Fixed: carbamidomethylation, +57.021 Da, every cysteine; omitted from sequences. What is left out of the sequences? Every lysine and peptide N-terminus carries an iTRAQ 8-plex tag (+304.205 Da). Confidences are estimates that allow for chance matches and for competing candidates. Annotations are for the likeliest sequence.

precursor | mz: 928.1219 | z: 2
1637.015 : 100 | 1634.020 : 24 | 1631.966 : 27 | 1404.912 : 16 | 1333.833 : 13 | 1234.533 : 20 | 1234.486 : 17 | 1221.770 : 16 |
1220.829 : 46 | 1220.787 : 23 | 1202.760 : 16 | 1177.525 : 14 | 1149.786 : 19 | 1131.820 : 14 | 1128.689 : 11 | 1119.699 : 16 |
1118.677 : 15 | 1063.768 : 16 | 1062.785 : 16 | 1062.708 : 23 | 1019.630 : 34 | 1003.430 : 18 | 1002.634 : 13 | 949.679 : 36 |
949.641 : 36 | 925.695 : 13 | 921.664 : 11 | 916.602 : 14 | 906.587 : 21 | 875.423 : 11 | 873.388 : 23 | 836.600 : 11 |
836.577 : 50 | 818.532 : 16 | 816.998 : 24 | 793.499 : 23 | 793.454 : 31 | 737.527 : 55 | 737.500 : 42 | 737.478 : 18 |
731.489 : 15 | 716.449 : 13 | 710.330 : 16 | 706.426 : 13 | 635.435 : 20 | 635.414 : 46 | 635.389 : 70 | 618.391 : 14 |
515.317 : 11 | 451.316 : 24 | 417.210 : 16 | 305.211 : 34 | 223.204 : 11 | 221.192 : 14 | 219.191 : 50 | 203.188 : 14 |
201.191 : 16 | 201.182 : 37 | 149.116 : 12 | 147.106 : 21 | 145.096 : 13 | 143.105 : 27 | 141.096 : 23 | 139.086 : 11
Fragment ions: 836.577 [b2], 1220.829 [b6], 635.414 [y3], 737.500 [b1], 949.679 [b3], 1019.630 [y7], 451.316 [y1], 1149.786 [b5], 1404.912 [b8], 921.664 [a3]
Proposed sequence: KVIISAPSK (prob. 98%)
Modified residues: only the fixed ones | Elemental formula: C64[13C]21H151N20[15N]3O21 | Monoisotopic mass: 1854.2070 Da | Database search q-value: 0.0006 | Neutral mass: 1854.229 Da | Order not fixed by the main ion series: I4-S5, P7-S8

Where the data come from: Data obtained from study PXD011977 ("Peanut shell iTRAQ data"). In terms of species, the sample is from Arachis hypogaea. Sample conditions: run type: fraction series; material: shell; extract: high-pH reversed-phase peptide fraction; itraq channels: mixed treatment conditions. Enzymatic digestion was performed using trypsin. The measurements were made on TripleTOF 5600.